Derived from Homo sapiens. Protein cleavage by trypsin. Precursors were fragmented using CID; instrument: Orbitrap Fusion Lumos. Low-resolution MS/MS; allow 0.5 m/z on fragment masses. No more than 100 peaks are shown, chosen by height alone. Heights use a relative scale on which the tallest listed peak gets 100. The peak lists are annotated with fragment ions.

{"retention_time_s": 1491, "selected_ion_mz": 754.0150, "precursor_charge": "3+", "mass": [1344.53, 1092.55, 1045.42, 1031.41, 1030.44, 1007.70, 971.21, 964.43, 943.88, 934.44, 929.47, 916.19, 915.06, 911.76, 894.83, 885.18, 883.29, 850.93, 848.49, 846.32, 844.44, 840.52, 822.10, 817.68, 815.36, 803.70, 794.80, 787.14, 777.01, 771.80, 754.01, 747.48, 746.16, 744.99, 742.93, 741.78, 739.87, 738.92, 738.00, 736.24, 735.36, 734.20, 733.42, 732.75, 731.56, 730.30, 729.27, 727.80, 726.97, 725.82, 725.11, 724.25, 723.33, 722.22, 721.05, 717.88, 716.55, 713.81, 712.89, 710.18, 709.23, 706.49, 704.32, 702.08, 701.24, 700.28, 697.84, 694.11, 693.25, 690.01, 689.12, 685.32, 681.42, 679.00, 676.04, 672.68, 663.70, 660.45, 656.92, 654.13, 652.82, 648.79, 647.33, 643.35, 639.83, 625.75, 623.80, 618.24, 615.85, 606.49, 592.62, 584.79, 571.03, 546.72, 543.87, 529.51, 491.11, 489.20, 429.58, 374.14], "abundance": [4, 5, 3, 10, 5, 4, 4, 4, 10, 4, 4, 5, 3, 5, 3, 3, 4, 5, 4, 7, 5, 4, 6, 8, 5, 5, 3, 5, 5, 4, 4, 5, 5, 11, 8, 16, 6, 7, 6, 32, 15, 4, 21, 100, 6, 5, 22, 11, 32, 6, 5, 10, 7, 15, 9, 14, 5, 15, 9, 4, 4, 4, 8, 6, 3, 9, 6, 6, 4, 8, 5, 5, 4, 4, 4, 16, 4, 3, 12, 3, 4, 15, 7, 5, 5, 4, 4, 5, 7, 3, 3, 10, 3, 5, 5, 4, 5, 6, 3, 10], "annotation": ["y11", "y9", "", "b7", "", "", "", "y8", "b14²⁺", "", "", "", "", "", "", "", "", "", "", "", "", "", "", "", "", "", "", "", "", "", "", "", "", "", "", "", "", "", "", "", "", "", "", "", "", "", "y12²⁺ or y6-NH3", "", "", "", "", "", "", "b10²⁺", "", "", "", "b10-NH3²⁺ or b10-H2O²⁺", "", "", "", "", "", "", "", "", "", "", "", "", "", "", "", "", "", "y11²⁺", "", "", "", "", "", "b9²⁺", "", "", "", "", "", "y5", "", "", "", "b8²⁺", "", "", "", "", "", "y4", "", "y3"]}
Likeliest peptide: [TMT6plex]-DENQSIN[Deamidated]HQM[Oxidation]AQEDAQR, moderate
Observed mass: 2259.023 Da